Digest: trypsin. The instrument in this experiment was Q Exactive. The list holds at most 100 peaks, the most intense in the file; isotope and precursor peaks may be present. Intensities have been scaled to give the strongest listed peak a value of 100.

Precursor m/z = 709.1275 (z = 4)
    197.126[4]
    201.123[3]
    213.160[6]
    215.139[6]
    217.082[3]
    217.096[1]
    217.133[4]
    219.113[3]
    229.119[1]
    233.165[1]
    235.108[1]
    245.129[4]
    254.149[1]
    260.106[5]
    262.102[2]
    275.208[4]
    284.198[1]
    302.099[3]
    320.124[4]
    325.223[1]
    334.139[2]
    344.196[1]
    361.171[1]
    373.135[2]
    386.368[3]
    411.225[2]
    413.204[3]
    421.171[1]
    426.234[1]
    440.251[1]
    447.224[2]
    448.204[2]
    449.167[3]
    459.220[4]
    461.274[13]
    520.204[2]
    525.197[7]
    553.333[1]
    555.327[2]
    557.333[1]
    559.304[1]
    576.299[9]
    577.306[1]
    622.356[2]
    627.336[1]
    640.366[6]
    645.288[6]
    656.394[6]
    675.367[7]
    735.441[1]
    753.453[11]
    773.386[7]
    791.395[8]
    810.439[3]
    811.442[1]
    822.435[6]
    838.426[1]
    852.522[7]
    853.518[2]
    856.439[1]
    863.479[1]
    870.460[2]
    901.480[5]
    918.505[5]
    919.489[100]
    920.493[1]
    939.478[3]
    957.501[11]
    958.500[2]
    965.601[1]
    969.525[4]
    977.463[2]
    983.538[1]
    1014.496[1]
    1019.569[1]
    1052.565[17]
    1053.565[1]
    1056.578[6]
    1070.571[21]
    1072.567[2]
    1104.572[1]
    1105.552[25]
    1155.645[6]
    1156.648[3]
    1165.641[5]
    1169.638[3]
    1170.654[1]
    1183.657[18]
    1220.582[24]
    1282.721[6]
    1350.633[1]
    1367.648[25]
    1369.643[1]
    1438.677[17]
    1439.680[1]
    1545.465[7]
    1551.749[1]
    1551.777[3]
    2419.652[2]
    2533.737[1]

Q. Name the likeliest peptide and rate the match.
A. ITSEPVKDLSLVLAFDGEPFVN[+0.9840]GEKK
Reliability: near certain

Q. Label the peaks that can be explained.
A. 197.126 -> b2-H2O | 201.123 -> int LS | 213.160 -> int LV | 215.139 -> b2 | 217.082 -> int SE | 217.133 -> int PF-CO | 219.113 -> int AF | 229.119 -> int DL | 245.129 -> int PF | 275.208 -> y2 | 284.198 -> int VLA | 302.099 -> int DGE | 320.124 -> int FDG | 325.223 -> int PVK | 334.139 -> int AFD | 344.196 -> int PFV | 413.204 -> b4-H2O | 440.251 -> int PVKD | 447.224 -> int LAFD | 449.167 -> int FDGE | 459.220 -> int PFVN[+0.9840] | 461.274 -> y4 | 553.333 -> int PVKDL | 576.299 -> y5 | 577.306 -> y5 isotope | 627.336 -> b6 | 640.366 -> int PVKDLS | 645.288 -> int PFVN[+0.9840]GE | 675.367 -> y6 | 822.435 -> y7 | 870.460 -> b8 | 901.480 -> y8-H2O | 919.489 -> y8 | 920.493 -> y8 isotope | 983.538 -> b9 | 1052.565 -> b10-H2O | 1053.565 -> b10-H2O isotope | 1070.571 -> b10 | 1105.552 -> y10 | 1165.641 -> b11-H2O | 1183.657 -> b11 | 1220.582 -> y11 | 1282.721 -> b12 | 1350.633 -> y12-NH3 | 1367.648 -> y12 | 1438.677 -> y13 | 1439.680 -> y13 isotope | 1551.777 -> y14

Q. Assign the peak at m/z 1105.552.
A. The peak at m/z 1105.552 comes from y10, that is, the last 10 residues (GEPFVNGEKK), charge 1+.

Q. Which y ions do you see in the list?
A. y2, y4, y5, y6, y7, y8, y10, y11, y12, y13 and y14.

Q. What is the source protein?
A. Major surface protein (FUT82_13720, A0AAE6IVI7, Treponema phagedenis), residues 385 to 410 (other genes whose proteins hold it: 1).